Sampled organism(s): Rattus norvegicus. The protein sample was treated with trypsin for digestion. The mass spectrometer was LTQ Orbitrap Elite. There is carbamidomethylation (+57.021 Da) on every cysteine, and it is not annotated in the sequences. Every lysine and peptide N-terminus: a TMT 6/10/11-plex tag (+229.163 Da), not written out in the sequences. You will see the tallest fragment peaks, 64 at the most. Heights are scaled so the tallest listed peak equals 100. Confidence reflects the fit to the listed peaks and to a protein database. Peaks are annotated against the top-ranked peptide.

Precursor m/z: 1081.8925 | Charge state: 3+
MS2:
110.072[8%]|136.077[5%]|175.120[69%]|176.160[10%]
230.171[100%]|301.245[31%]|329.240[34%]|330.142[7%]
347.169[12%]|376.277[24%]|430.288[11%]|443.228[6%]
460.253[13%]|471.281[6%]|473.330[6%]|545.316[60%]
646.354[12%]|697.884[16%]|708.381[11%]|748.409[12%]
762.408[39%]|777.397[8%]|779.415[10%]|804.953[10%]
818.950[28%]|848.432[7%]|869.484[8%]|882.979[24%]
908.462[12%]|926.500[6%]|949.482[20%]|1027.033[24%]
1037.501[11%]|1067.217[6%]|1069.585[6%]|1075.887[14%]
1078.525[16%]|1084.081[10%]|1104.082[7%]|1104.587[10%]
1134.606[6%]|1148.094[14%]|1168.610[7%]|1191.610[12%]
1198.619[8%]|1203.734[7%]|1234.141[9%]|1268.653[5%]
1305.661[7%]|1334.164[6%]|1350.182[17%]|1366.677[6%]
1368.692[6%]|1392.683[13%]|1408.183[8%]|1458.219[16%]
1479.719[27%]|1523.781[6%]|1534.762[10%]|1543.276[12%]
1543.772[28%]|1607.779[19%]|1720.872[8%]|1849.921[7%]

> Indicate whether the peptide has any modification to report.
No reportable modification.

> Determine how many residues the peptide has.
A total of 25 residues.

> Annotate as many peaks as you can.
| m/z | ion |
|---|---|
| 230.171 | cleaved tag |
| 175.120 | y1 |
| 545.316 | b3 |
| 762.408 | b9++ |
| 329.240 | b1 |
| 301.245 | a1 |
| 818.950 | b10++ |
| 1479.719 | y14 |
| 882.979 | b11++ |
| 1027.033 | b14++ |
| 949.482 | y9 |
| 1607.779 | y15 |
| 1350.182 | y22++ |
| 697.884 | b8++ |
| 1078.525 | y10 |
| 1458.219 | y24++ |
| 1075.887 | precursor-H2O+++ |
| 1148.094 | b16++ |
| 1392.683 | y13 |
| 460.253 | y4 |
| 347.169 | y3 |
| 646.354 | y6 |
| 908.462 | b6 |
| 1191.610 | y11 |
| 430.288 | b2 |
| 1037.501 | b7 |
| 708.381 | b4 |
| 779.415 | b5 |
| 1104.587 | y18++ M+1 |
| 1234.141 | b18++ |
| 1720.872 | y16 |
| 777.397 | y7 |
| 1198.619 | b17++ |
| 330.142 | y3-NH3 |
| 1305.661 | y12 |
| 1168.610 | y19++ |
| 848.432 | y8 |
| 1849.921 | y17 |
| 1104.082 | y18++ |
| 443.228 | y4-NH3 |
| 1334.164 | b20-H2O++ |
| 926.500 | b12++ |
| 136.077 | imm Y |
| 1268.653 | y21++ |

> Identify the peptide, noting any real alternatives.
VTDYAEEKEIQSSNLETAMSVIGDR (confidence 99%)

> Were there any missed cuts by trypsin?
Number missed: 1, directly after K8.

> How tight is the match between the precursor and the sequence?
Theoretical m/z = 1081.8867, thus error = +5.4 ppm.